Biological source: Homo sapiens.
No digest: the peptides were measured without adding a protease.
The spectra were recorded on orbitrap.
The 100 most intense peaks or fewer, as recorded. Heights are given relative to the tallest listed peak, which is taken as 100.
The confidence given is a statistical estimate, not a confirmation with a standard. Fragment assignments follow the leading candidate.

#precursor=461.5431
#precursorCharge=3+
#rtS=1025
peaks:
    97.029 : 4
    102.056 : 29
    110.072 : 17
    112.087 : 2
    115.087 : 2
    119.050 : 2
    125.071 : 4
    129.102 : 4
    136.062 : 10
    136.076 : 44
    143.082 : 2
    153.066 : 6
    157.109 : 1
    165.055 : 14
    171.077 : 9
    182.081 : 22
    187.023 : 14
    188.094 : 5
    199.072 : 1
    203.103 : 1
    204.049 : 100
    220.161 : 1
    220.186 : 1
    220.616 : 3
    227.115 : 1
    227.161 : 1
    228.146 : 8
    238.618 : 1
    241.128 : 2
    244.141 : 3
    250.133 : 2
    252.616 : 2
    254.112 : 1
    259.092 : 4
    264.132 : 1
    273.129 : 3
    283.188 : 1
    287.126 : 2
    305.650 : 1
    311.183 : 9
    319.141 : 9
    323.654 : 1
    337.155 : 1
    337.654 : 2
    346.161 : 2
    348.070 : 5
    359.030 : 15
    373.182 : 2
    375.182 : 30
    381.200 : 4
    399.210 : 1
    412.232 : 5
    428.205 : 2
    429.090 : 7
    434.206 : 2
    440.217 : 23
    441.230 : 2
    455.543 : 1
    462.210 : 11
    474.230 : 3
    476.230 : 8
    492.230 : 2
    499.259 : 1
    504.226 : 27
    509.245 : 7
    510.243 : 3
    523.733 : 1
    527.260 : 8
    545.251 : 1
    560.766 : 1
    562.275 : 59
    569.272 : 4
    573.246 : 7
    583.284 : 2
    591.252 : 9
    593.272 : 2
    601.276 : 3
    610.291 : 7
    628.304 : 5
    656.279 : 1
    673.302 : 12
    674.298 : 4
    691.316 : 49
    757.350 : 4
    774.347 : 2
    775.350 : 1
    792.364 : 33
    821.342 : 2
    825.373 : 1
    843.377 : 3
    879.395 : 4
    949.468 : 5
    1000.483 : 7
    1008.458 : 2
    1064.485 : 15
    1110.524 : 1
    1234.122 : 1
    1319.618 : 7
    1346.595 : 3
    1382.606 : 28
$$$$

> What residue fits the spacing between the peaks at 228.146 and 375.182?
With a residue mass of 147.035, methionine (M) with oxidation matches the gap of 147.036.

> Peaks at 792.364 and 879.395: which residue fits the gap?
The gap equals 87.031 and corresponds to serine (S), which has a residue mass of 87.032.

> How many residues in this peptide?
A total of 11 residues.

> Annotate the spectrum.
182.081 y1
319.141 y2
562.275 y4
691.316 y5
346.161 y5^2
792.364 y6
879.395 y7
228.146 b2
375.182 b3
188.094 b3^2
504.226 b4
252.616 b4^2
591.252 b5
821.342 b7
1064.485 b9
601.276 b10^2
545.251 y4-17
273.129 y4-17^2
673.302 y5-18
337.155 y5-18^2
774.347 y6-18
311.183 b3-64
527.260 b5-64
573.246 b5-18
287.126 b5-18^2
628.304 b6-64
337.654 b6-18^2
757.350 b7-64
1000.483 b9-64
523.733 b9-18^2
476.230 a4
455.543 prec-18^3
1382.606 prec
244.141 internal-SR
373.182 internal-ESR
381.200 internal-SRH
474.230 internal-TESR
510.243 internal-ESRH
102.056 imm(E)
110.072 imm(H)
112.087 imm(R-17)
136.076 imm(Y)
775.350 y6-18 isotope

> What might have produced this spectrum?
- RAM(ox)ESTESRHY	0.99